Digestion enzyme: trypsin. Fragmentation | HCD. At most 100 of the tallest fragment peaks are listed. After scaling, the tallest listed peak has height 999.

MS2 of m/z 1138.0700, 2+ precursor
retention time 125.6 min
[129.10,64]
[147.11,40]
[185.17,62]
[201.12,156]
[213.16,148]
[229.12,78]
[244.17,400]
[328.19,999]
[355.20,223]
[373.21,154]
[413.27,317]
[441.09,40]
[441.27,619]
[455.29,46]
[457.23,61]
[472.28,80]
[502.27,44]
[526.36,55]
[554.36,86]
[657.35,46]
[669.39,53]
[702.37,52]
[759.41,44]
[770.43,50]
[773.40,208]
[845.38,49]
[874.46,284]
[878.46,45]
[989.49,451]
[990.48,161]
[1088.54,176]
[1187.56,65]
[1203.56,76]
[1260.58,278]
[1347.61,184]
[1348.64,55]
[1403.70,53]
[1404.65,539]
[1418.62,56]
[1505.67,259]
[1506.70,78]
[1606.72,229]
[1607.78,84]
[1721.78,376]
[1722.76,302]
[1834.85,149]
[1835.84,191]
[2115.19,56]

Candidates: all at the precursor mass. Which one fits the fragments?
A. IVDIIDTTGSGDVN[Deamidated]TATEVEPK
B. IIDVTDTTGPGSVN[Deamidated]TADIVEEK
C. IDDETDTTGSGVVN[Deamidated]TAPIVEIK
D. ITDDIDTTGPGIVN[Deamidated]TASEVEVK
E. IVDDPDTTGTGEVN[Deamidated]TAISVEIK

Option A. Matching the b and y ions to the spectrum gives 24 for A, 4 for B, 2 for C, 1 for D and 3 for E.

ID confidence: secure, 99%
Peak assignments: 328.19 [b(3)], 441.27 [b(4)], 1404.65 [y(14)], 989.49 [y(9)], 244.17 [y(2)], 1721.78 [y(17)], 413.27 [a(4)], 874.46 [y(8)], 1260.58 [y(12)], 1505.67 [y(15)], 1606.72 [y(16)], 355.20 [y(3)-H2O], 773.40 [y(7)], 1835.84 [y(18)+i], 1347.61 [y(13)], 1088.54 [y(10)], 201.12 [int. DI-CO], 373.21 [y(3)], 1834.85 [y(18)], 213.16 [b(2)], 554.36 [b(5)], 472.28 [y(4)], 229.12 [int. DI], 1203.56 [y(11)], 1187.56 [b(12)], 129.10 [y(1)-H2O], 185.17 [a(2)], 457.23 [int. DIID], 526.36 [a(5)], 669.39 [b(6)], 702.37 [y(6)], 770.43 [b(7)], 147.11 [y(1)]